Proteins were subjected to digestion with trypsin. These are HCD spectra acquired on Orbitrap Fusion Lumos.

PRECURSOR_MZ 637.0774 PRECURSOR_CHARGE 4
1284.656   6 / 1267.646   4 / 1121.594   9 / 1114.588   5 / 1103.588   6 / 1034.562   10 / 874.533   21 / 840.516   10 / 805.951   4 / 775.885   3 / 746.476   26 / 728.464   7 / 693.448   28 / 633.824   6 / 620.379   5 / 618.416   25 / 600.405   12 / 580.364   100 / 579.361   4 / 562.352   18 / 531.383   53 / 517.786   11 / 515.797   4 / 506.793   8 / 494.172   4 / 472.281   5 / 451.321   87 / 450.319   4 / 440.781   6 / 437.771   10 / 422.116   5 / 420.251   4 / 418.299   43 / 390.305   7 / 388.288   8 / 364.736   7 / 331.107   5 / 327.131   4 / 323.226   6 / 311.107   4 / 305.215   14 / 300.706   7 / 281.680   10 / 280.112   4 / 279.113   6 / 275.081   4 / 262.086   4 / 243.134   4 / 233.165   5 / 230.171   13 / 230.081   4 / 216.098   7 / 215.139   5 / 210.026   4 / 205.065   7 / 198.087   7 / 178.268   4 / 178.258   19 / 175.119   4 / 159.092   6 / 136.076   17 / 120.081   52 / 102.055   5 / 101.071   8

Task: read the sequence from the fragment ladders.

Precursor: m/z 637.0774; charge: 4+; neutral mass: 2544.280 Da.

Beginning at water plus a proton (19.018), read the y ions from the C-terminus:
y1 451.321: +432.303 = K(+304.21)
y2 580.364: +129.043 = E
y3 693.448: +113.084 = L/I
y4 840.516: +147.068 = F
y(n) 1114.588: +274.072 = a gap, perhaps C(+57.02) + N
Interval from the last y ion to the full peptide (MH+): 1430.70 = a stretch that the mass alone does not identify

b series, read from the N-terminus, beginning at a proton (1.007):
b1 418.299: +417.292 = L/I with the terminal +304.21
b2 531.383: +113.084 = L/I
b3 618.416: +87.033 = S
b4 746.476: +128.060 = Q
b5 874.533: +128.057 = Q
b6 1034.562: +160.029 = C(+57.02)
b7 1121.594: +87.032 = S
b8 1284.656: +163.062 = Y

Given the precursor mass, the b ion at 1284.656 and the y ion at 1114.588 break bonds that are 147.05 apart: M(+15.99)

That gives [+304.2071]-LLSQQC[+57.0215]SYM[+15.9949]{274.072}FLEK[+304.2071]; these steps do not settle the rest. Read L as L or I.

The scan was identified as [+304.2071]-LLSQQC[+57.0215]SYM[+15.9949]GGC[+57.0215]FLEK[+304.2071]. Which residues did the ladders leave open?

274.072 = GGC[+57.0215] (calculated 274.074)
Peptide mass: 2544.267 Da (calculated).

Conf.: firm
Assigned peaks: y1 451.321; y2 580.364; y3 693.448; y4 840.516; y7 1114.588; b1 418.299; b2 531.383; b3 618.416; b4 746.476; b5 874.533; b6 1034.562; b7 1121.594; b8 1284.656; y2-H2O 562.352; y2-H2O²⁺ 281.680; b3-H2O 600.405; b4-H2O 728.464; b7-H2O 1103.588; a1 390.305; int SQ-H2O 198.087; int M[+15.9949]G 205.065; int LE-CO 215.139; int SQ 216.098; int LE 243.134; int M[+15.9949]GG 262.086; int GGC[+57.0215] 275.081; int YM[+15.9949] 311.107; int M[+15.9949]GGC[+57.0215] 422.116; immonium Q 101.071; immonium E 102.055; immonium F 120.081; immonium Y 136.076; cleaved tag 305.215